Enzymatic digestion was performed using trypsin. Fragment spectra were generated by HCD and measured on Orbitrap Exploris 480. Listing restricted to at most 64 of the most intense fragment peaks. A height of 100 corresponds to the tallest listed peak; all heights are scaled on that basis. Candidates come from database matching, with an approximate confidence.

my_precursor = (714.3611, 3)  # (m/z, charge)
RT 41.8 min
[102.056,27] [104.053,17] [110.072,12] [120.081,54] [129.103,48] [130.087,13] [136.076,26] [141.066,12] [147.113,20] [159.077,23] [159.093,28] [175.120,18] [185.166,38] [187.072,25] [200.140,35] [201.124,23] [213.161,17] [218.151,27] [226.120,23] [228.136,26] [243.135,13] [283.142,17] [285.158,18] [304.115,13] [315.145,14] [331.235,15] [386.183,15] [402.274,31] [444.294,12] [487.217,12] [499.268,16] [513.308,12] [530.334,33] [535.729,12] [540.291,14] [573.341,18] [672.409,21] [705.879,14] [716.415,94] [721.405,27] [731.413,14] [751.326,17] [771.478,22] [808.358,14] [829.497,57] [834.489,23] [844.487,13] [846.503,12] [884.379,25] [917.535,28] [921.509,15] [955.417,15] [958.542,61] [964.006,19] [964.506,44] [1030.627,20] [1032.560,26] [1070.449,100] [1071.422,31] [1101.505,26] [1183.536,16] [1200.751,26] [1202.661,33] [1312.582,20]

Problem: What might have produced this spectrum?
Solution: GEDGKYTGFDIELWQAIAK [secure, 99%]

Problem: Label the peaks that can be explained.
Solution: immonium E (102.056), immonium F (120.081), y1-H2O (129.103), y1-NH3 (130.087), immonium Y (136.076), y1 (147.113), a2 (159.077), immonium W (159.093), b2 (187.072), y2-H2O (200.140), y2-NH3 (201.124), y2 (218.151), internal-IE (243.135), internal-WQ (315.145), y3 (331.235), internal-WQA (386.183), y4 (402.274), b5 (487.217), internal-LWQA (499.268), y5-NH3 (513.308), y5 (530.334), b10²⁺ (535.729), y6 (716.415), b7 (751.326), b8 (808.358), y7 (829.497), b9 (955.417), y8 (958.542), b10 (1070.449), b11 (1183.536), b12 (1312.582)

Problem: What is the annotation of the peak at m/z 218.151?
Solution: At m/z 218.151: y2, corresponding to the last 2 residues (AK), charge 1+.

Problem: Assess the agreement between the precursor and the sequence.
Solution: Compared with the calculated m/z (714.3565), the error amounts to +6.4 ppm.

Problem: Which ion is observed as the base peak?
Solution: m/z 1070.449: b10, the first 10 residues (GEDGKYTGFD), charge 1+.